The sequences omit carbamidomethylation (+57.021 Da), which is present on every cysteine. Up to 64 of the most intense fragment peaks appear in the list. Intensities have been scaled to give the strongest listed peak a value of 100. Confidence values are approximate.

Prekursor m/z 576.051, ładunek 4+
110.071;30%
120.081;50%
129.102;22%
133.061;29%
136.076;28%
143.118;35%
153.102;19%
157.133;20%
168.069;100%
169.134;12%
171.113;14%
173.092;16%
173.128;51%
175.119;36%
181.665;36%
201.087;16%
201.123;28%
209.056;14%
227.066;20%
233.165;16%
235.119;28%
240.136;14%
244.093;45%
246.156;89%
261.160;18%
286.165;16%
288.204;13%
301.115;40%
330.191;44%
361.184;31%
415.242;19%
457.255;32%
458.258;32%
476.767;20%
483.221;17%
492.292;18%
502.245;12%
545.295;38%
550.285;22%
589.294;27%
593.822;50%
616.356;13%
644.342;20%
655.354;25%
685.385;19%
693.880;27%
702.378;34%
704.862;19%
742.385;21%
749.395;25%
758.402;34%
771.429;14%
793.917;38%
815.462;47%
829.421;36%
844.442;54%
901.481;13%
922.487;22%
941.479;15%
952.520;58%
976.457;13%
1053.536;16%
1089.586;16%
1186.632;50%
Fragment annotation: y(1) (175.119); y(2) (246.156); y(3) (361.184); y(5) (589.294); y(6) (702.378); y(7) (815.462); y(8) (952.520); y(8)++ (476.767); y(9) (1089.586); y(9)++ (545.295); y(10) (1186.632); y(10)++ (593.822); y(11)++ (644.342); y(12)++ (693.880); y(13)++ (758.402); y(14)++ (793.917); y(15)++ (844.442); b(2) (244.093); b(3) (301.115); y(13)-H2O++ (749.395); b(2)-NH3 (227.066); b(5)-H2O (483.221); internal-GI-CO (143.118); internal-GI (171.113); internal-TA (173.092); internal-IS-CO (173.128); internal-AE (201.087); internal-IS (201.123); internal-PH (235.119); imm(H) (110.071)
Candidate peptides:
  DQGISITAEVTPHHLLLDDAR (very strong, 99%)
PTMs: none
Elemental formula: C99H161N29O34
Theoretical neutral mass: 2300.1761 Da
Bond coverage: 16 of 20
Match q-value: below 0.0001
Source protein: Dihydroorotase (pyrC, P9WHL3)
Location: 246-266
Precursor neutral mass: 2300.175 Da
Order taken from the database: D1-Q2, I4-I6, L17-D18

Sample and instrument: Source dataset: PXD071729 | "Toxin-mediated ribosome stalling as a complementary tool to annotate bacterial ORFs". The sample under study is from Mycobacterium tuberculosis H37Rv. Proteins were cut into peptides with trypsin. The instrument in this experiment was Orbitrap Eclipse.